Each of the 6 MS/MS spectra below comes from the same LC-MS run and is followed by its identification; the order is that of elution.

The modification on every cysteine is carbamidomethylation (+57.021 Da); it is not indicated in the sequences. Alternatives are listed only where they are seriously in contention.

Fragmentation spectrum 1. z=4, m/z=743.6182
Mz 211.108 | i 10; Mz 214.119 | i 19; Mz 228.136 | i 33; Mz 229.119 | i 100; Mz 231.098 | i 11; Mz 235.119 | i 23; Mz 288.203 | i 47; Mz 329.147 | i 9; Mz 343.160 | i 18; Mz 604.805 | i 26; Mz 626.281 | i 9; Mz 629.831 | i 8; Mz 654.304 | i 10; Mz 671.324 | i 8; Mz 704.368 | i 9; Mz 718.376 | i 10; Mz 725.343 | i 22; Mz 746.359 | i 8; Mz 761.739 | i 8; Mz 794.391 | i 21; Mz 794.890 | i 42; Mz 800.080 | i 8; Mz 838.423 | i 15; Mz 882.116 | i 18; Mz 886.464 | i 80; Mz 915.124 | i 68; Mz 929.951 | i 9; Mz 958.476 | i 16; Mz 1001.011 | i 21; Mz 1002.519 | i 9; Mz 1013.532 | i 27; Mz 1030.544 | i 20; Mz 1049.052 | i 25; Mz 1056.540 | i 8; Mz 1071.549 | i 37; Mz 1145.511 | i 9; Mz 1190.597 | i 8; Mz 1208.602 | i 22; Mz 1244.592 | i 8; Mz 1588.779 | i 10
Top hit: VETEDDSVAGHFLHLLHGQPATEAEIR (prob. 0.90)
Mods: none
Precursor error: -1.2 ppm
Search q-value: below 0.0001
Order not fixed by the main ion series: V1-E2, T3-E4, S7-V8, G10-L16, G18-Q19, P20-A21, T22-E25, I26-R27
Peak assignments:
Mz 211.108 | i 10 | assignment b2-18; Mz 214.119 | i 19 | assignment unassigned; Mz 228.136 | i 33 | assignment internal VAG; Mz 229.119 | i 100 | assignment b2; Mz 231.098 | i 11 | assignment internal ET; Mz 235.119 | i 23 | assignment unassigned; Mz 288.203 | i 47 | assignment y2; Mz 329.147 | i 9 | assignment unassigned; Mz 343.160 | i 18 | assignment unassigned; Mz 604.805 | i 26 | assignment y11(2+); Mz 626.281 | i 9 | assignment unassigned; Mz 629.831 | i 8 | assignment unassigned; Mz 654.304 | i 10 | assignment unassigned; Mz 671.324 | i 8 | assignment unassigned; Mz 704.368 | i 9 | assignment unassigned; Mz 718.376 | i 10 | assignment y6; Mz 725.343 | i 22 | assignment unassigned; Mz 746.359 | i 8 | assignment unassigned; Mz 761.739 | i 8 | assignment y21(3+); Mz 794.391 | i 21 | assignment unassigned; Mz 794.890 | i 42 | assignment unassigned; Mz 800.080 | i 8 | assignment y22(3+); Mz 838.423 | i 15 | assignment y23(3+); Mz 882.116 | i 18 | assignment unassigned; Mz 886.464 | i 80 | assignment y8; Mz 915.124 | i 68 | assignment y25(3+); Mz 929.951 | i 9 | assignment unassigned; Mz 958.476 | i 16 | assignment unassigned; Mz 1001.011 | i 21 | assignment unassigned; Mz 1002.519 | i 9 | assignment unassigned; Mz 1013.532 | i 27 | assignment y18(2+); Mz 1030.544 | i 20 | assignment unassigned; Mz 1049.052 | i 25 | assignment y19(2+); Mz 1056.540 | i 8 | assignment unassigned; Mz 1071.549 | i 37 | assignment y10; Mz 1145.511 | i 9 | assignment unassigned; Mz 1190.597 | i 8 | assignment y11-18; Mz 1208.602 | i 22 | assignment y11; Mz 1244.592 | i 8 | assignment unassigned; Mz 1588.779 | i 10 | assignment unassigned

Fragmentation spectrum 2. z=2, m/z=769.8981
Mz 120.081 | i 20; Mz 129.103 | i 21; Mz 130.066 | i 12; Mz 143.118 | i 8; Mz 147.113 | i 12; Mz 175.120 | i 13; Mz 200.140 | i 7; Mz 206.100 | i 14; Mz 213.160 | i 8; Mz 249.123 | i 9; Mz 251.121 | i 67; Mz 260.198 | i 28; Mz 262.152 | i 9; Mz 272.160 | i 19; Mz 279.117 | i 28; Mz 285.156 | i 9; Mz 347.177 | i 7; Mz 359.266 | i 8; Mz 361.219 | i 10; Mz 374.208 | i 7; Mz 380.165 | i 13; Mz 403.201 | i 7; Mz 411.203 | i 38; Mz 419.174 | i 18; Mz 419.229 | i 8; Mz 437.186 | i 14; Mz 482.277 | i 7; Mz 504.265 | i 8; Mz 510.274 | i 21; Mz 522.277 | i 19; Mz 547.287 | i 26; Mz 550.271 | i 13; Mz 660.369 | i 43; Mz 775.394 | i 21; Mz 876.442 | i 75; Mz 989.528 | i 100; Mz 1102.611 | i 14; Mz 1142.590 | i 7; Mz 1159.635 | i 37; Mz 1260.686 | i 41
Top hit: MFTGIITDIGEVSR (prob. 0.99)
Mods: none
Precursor error: +0.4 ppm
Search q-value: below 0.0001
Order not fixed by the main ion series: M1-F2, G10-E11
Peak assignments:
Mz 120.081 | i 20 | assignment Imm-F; Mz 129.103 | i 21 | assignment unassigned; Mz 130.066 | i 12 | assignment unassigned; Mz 143.118 | i 8 | assignment unassigned; Mz 147.113 | i 12 | assignment unassigned; Mz 175.120 | i 13 | assignment y1; Mz 200.140 | i 7 | assignment unassigned; Mz 206.100 | i 14 | assignment unassigned; Mz 213.160 | i 8 | assignment unassigned; Mz 249.123 | i 9 | assignment internal FT; Mz 251.121 | i 67 | assignment a2; Mz 260.198 | i 28 | assignment unassigned; Mz 262.152 | i 9 | assignment y2; Mz 272.160 | i 19 | assignment internal TGI; Mz 279.117 | i 28 | assignment b2; Mz 285.156 | i 9 | assignment unassigned; Mz 347.177 | i 7 | assignment unassigned; Mz 359.266 | i 8 | assignment unassigned; Mz 361.219 | i 10 | assignment y3; Mz 374.208 | i 7 | assignment unassigned; Mz 380.165 | i 13 | assignment b3; Mz 403.201 | i 7 | assignment unassigned; Mz 411.203 | i 38 | assignment unassigned; Mz 419.174 | i 18 | assignment b4-18; Mz 419.229 | i 8 | assignment internal FTGI; Mz 437.186 | i 14 | assignment b4; Mz 482.277 | i 7 | assignment unassigned; Mz 504.265 | i 8 | assignment unassigned; Mz 510.274 | i 21 | assignment unassigned; Mz 522.277 | i 19 | assignment a5; Mz 547.287 | i 26 | assignment y5; Mz 550.271 | i 13 | assignment b5; Mz 660.369 | i 43 | assignment y6; Mz 775.394 | i 21 | assignment y7; Mz 876.442 | i 75 | assignment y8; Mz 989.528 | i 100 | assignment y9; Mz 1102.611 | i 14 | assignment y10; Mz 1142.590 | i 7 | assignment unassigned; Mz 1159.635 | i 37 | assignment y11; Mz 1260.686 | i 41 | assignment y12

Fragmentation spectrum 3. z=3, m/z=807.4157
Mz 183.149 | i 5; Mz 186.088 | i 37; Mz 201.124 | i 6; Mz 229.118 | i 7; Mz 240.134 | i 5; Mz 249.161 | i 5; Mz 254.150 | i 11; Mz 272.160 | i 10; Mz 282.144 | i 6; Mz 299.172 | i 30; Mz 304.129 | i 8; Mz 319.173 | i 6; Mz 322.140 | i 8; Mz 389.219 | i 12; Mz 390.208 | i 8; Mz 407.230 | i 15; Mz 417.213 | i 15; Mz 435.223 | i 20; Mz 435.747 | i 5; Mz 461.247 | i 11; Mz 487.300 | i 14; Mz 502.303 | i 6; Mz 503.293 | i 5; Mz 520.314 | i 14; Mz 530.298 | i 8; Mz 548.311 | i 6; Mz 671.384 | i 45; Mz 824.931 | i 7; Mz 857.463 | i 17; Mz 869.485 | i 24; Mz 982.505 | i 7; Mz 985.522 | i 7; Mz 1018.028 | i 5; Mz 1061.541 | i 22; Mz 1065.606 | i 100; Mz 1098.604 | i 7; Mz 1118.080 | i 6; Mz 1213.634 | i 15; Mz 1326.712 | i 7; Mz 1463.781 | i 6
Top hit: NAISASLDGQHIDLQWPIAASGR (prob. 0.99)
Mods: none
Precursor error: +0.4 ppm
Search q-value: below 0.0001
Order not fixed by the main ion series: N1-A2, S6-D8, G9-Q10, P17-I18, S21-R23
Peak assignments:
Mz 183.149 | i 5 | assignment unassigned; Mz 186.088 | i 37 | assignment b2; Mz 201.124 | i 6 | assignment internal IS; Mz 229.118 | i 7 | assignment internal LD; Mz 240.134 | i 5 | assignment unassigned; Mz 249.161 | i 5 | assignment unassigned; Mz 254.150 | i 11 | assignment unassigned; Mz 272.160 | i 10 | assignment unassigned; Mz 282.144 | i 6 | assignment b3-17; Mz 299.172 | i 30 | assignment b3; Mz 304.129 | i 8 | assignment unassigned; Mz 319.173 | i 6 | assignment y3; Mz 322.140 | i 8 | assignment unassigned; Mz 389.219 | i 12 | assignment unassigned; Mz 390.208 | i 8 | assignment y4; Mz 407.230 | i 15 | assignment unassigned; Mz 417.213 | i 15 | assignment unassigned; Mz 435.223 | i 20 | assignment unassigned; Mz 435.747 | i 5 | assignment unassigned; Mz 461.247 | i 11 | assignment y5; Mz 487.300 | i 14 | assignment unassigned; Mz 502.303 | i 6 | assignment unassigned; Mz 503.293 | i 5 | assignment unassigned; Mz 520.314 | i 14 | assignment unassigned; Mz 530.298 | i 8 | assignment unassigned; Mz 548.311 | i 6 | assignment unassigned; Mz 671.384 | i 45 | assignment y7; Mz 824.931 | i 7 | assignment y15(2+); Mz 857.463 | i 17 | assignment y8; Mz 869.485 | i 24 | assignment unassigned; Mz 982.505 | i 7 | assignment y18(2+); Mz 985.522 | i 7 | assignment y9; Mz 1018.028 | i 5 | assignment y19(2+); Mz 1061.541 | i 22 | assignment y20(2+); Mz 1065.606 | i 100 | assignment unassigned; Mz 1098.604 | i 7 | assignment y10; Mz 1118.080 | i 6 | assignment y21(2+); Mz 1213.634 | i 15 | assignment y11; Mz 1326.712 | i 7 | assignment y12; Mz 1463.781 | i 6 | assignment y13
Probable co-eluting peptide: LGTYIPVPGIDGAALR (2+, m/z 806.96): b3 272.160, b4 435.223, y5 487.300, b5 548.311, y9 869.485, y11 1065.606

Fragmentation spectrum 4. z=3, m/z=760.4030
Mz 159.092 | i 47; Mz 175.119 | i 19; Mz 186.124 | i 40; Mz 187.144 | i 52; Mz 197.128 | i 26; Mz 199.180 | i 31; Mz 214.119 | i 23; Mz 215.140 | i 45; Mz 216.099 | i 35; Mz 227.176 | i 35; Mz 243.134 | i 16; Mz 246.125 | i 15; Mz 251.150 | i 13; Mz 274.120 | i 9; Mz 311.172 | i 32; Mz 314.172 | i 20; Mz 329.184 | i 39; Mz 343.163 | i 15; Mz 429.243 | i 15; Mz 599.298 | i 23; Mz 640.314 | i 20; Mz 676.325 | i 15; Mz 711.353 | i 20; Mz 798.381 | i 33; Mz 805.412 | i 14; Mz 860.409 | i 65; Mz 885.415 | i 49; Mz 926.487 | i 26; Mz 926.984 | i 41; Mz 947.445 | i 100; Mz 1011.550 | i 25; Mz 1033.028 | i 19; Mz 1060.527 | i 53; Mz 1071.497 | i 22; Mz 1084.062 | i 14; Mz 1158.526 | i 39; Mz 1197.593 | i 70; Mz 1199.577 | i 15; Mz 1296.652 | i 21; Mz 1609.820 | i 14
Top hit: ITNVELAELVHLSPSPCLMR (prob. 0.99)
Mods: only the fixed ones
Precursor error: +2.5 ppm
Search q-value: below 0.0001
Order not fixed by the main ion series: I1-T2, E5-L6, A7-L9, P14-S15, P16-M19
Peak assignments:
Mz 159.092 | i 47 | assignment unassigned; Mz 175.119 | i 19 | assignment y1; Mz 186.124 | i 40 | assignment internal NV-28; Mz 187.144 | i 52 | assignment a2; Mz 197.128 | i 26 | assignment b2-18; Mz 199.180 | i 31 | assignment unassigned; Mz 214.119 | i 23 | assignment internal NV; Mz 215.140 | i 45 | assignment b2; Mz 216.099 | i 35 | assignment internal TN; Mz 227.176 | i 35 | assignment unassigned; Mz 243.134 | i 16 | assignment internal EL; Mz 246.125 | i 15 | assignment unassigned; Mz 251.150 | i 13 | assignment internal HL; Mz 274.120 | i 9 | assignment internal CL; Mz 311.172 | i 32 | assignment b3-18; Mz 314.172 | i 20 | assignment internal ELA; Mz 329.184 | i 39 | assignment b3; Mz 343.163 | i 15 | assignment internal NVE; Mz 429.243 | i 15 | assignment unassigned; Mz 599.298 | i 23 | assignment y10(2+); Mz 640.314 | i 20 | assignment y11-17(2+); Mz 676.325 | i 15 | assignment y5; Mz 711.353 | i 20 | assignment unassigned; Mz 798.381 | i 33 | assignment unassigned; Mz 805.412 | i 14 | assignment y14(2+); Mz 860.409 | i 65 | assignment y7; Mz 885.415 | i 49 | assignment unassigned; Mz 926.487 | i 26 | assignment y16(2+); Mz 926.984 | i 41 | assignment y16(2+) 13C; Mz 947.445 | i 100 | assignment y8; Mz 1011.550 | i 25 | assignment unassigned; Mz 1033.028 | i 19 | assignment y18(2+); Mz 1060.527 | i 53 | assignment y9; Mz 1071.497 | i 22 | assignment unassigned; Mz 1084.062 | i 14 | assignment unassigned; Mz 1158.526 | i 39 | assignment unassigned; Mz 1197.593 | i 70 | assignment y10; Mz 1199.577 | i 15 | assignment unassigned; Mz 1296.652 | i 21 | assignment y11; Mz 1609.820 | i 14 | assignment y14
Probable co-eluting peptide: ILISDVQGNAISWSSAGTMGFK (3+, m/z 761.39): b2 227.176, y7 711.353, y8 798.381, y9 885.415, b10 1011.550, y10 1071.497, y11 1158.526

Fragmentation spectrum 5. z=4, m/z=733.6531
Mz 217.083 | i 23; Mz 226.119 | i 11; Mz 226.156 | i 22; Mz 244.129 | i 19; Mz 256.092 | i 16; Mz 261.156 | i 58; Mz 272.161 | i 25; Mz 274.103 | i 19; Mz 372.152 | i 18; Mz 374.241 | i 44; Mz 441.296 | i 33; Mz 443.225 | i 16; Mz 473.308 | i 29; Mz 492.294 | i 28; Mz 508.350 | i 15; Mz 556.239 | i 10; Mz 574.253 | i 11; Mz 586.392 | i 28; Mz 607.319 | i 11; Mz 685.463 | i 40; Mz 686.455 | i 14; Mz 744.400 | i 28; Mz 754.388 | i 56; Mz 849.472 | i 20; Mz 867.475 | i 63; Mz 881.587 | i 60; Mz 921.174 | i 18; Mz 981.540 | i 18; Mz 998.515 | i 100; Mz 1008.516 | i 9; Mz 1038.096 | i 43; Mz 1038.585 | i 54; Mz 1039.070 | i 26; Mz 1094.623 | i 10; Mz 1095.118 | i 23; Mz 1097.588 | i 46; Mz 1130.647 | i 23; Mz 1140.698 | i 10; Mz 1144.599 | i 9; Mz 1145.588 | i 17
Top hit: GLTDGTQAIIDNLRDHAGTTPVVLVINK (prob. 0.90)
Mods: none
Precursor error: +0.3 ppm
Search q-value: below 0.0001
Order not fixed by the main ion series: G1-L2, D4-A8, D11-A17, G18-T20, P21-V22, N27-K28
Peak assignments:
Mz 217.083 | i 23 | assignment unassigned; Mz 226.119 | i 11 | assignment unassigned; Mz 226.156 | i 22 | assignment unassigned; Mz 244.129 | i 19 | assignment y2-17; Mz 256.092 | i 16 | assignment internal TDG-18; Mz 261.156 | i 58 | assignment y2; Mz 272.161 | i 25 | assignment b3; Mz 274.103 | i 19 | assignment internal TDG; Mz 372.152 | i 18 | assignment unassigned; Mz 374.241 | i 44 | assignment y3; Mz 441.296 | i 33 | assignment y8(2+); Mz 443.225 | i 16 | assignment unassigned; Mz 473.308 | i 29 | assignment y4; Mz 492.294 | i 28 | assignment unassigned; Mz 508.350 | i 15 | assignment internal PVVLV; Mz 556.239 | i 10 | assignment unassigned; Mz 574.253 | i 11 | assignment unassigned; Mz 586.392 | i 28 | assignment y5; Mz 607.319 | i 11 | assignment unassigned; Mz 685.463 | i 40 | assignment y6; Mz 686.455 | i 14 | assignment unassigned; Mz 744.400 | i 28 | assignment unassigned; Mz 754.388 | i 56 | assignment unassigned; Mz 849.472 | i 20 | assignment unassigned; Mz 867.475 | i 63 | assignment unassigned; Mz 881.587 | i 60 | assignment y8; Mz 921.174 | i 18 | assignment y26(3+); Mz 981.540 | i 18 | assignment y18(2+); Mz 998.515 | i 100 | assignment unassigned; Mz 1008.516 | i 9 | assignment unassigned; Mz 1038.096 | i 43 | assignment y19(2+); Mz 1038.585 | i 54 | assignment unassigned; Mz 1039.070 | i 26 | assignment unassigned; Mz 1094.623 | i 10 | assignment y20(2+); Mz 1095.118 | i 23 | assignment y20(2+) 13C; Mz 1097.588 | i 46 | assignment unassigned; Mz 1130.647 | i 23 | assignment unassigned; Mz 1140.698 | i 10 | assignment y11; Mz 1144.599 | i 9 | assignment unassigned; Mz 1145.588 | i 17 | assignment unassigned

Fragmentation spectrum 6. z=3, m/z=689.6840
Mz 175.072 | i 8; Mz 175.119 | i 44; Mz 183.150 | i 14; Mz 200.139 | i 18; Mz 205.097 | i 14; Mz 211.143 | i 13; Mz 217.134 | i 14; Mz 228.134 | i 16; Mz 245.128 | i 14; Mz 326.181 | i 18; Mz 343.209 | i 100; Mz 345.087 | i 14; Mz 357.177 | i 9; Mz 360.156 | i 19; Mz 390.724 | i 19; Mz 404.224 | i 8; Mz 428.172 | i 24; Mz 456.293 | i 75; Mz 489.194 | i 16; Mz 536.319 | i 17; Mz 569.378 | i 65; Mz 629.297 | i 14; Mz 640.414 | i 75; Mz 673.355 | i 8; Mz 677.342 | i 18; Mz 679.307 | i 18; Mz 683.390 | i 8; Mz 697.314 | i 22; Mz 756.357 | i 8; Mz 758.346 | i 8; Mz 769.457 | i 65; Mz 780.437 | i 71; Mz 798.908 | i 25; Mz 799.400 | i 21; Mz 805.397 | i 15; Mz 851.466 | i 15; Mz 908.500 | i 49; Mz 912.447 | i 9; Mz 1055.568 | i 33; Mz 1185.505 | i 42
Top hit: SDGPAPTAPFDELEALLPAR (prob. 0.90)
Mods: none
Precursor error: -0.9 ppm
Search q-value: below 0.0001
Order not fixed by the main ion series: S1-A8, P9-E12, P18-A19
Peak assignments:
Mz 175.072 | i 8 | assignment a2; Mz 175.119 | i 44 | assignment y1; Mz 183.150 | i 14 | assignment internal LP-28; Mz 200.139 | i 18 | assignment unassigned; Mz 205.097 | i 14 | assignment unassigned; Mz 211.143 | i 13 | assignment internal LP; Mz 217.134 | i 14 | assignment internal PF-28; Mz 228.134 | i 16 | assignment unassigned; Mz 245.128 | i 14 | assignment internal PF; Mz 326.181 | i 18 | assignment y3-17; Mz 343.209 | i 100 | assignment y3; Mz 345.087 | i 14 | assignment unassigned; Mz 357.177 | i 9 | assignment unassigned; Mz 360.156 | i 19 | assignment internal PFD; Mz 390.724 | i 19 | assignment unassigned; Mz 404.224 | i 8 | assignment unassigned; Mz 428.172 | i 24 | assignment unassigned; Mz 456.293 | i 75 | assignment y4; Mz 489.194 | i 16 | assignment internal PFDE; Mz 536.319 | i 17 | assignment unassigned; Mz 569.378 | i 65 | assignment y5; Mz 629.297 | i 14 | assignment internal PTAPFD; Mz 640.414 | i 75 | assignment y6; Mz 673.355 | i 8 | assignment unassigned; Mz 677.342 | i 18 | assignment unassigned; Mz 679.307 | i 18 | assignment b8-18; Mz 683.390 | i 8 | assignment unassigned; Mz 697.314 | i 22 | assignment b8; Mz 756.357 | i 8 | assignment unassigned; Mz 758.346 | i 8 | assignment unassigned; Mz 769.457 | i 65 | assignment y7; Mz 780.437 | i 71 | assignment unassigned; Mz 798.908 | i 25 | assignment unassigned; Mz 799.400 | i 21 | assignment unassigned; Mz 805.397 | i 15 | assignment unassigned; Mz 851.466 | i 15 | assignment unassigned; Mz 908.500 | i 49 | assignment unassigned; Mz 912.447 | i 9 | assignment unassigned; Mz 1055.568 | i 33 | assignment unassigned; Mz 1185.505 | i 42 | assignment b12

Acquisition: This sample is of Paracoccus denitrificans PD1222 origin. The sample: strain: PD1222; material: cells; time: mid-exponential phase; extract: SDS lysate, tryptic peptides (SP3). The protein sample was treated with trypsin for digestion. Instrument: Q Exactive.